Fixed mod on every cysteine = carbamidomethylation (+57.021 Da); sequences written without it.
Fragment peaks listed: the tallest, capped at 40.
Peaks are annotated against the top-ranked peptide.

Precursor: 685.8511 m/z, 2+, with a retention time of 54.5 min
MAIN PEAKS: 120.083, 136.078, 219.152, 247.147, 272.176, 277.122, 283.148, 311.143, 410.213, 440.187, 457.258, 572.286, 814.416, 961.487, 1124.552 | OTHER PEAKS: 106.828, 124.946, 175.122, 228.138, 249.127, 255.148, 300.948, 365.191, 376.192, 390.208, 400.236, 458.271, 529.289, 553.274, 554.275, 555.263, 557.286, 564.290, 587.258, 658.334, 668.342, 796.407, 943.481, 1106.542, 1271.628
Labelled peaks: 175.122: y1 +R, 272.176: y2 +P, 400.236: y3 +Q, 457.258: y4 +G, 572.286: y5 +N(deam), 814.416: y7 +EL, 961.487: y8 +F, 1124.552: y9 +Y, 1271.628: y10 +F, 247.147: b2 +VF, 410.213: b3 +Y, 557.286: b4 +F, 255.148: y2-17, 555.263: y5-17, 668.342: y6-17, 796.407: y7-18, 943.481: y8-18, 1106.542: y9-18, 219.152: a2, 529.289: a4, 249.127: internal-FE-28, 277.122: internal-FE, 283.148: internal-FY-28, 311.143: internal-FY, 390.208: internal-FEL, 440.187: internal-YFE, 553.274: internal-YFEL, 587.258: internal-FYFE, 120.083: imm(F), 136.078: imm(Y)
Peptide call: VFYFELN(deam)GQPR
Assignment confidence: 99%
Theoretical neutral mass: 1369.6667 Da
Share of listed intensity explained: 96%
Bond coverage: 9 of 10
Measured neutral mass: 1369.688 Da
Stretches of unproven order: E5-L6

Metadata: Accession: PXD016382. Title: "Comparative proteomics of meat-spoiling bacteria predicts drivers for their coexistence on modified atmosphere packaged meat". The sample: material: bacterial cells; medium: meat simulation medium; time: exponential growth phase. The enzyme used for digestion was trypsin. Note that the data were acquired on Q Exactive HF-X with HCD fragmentation.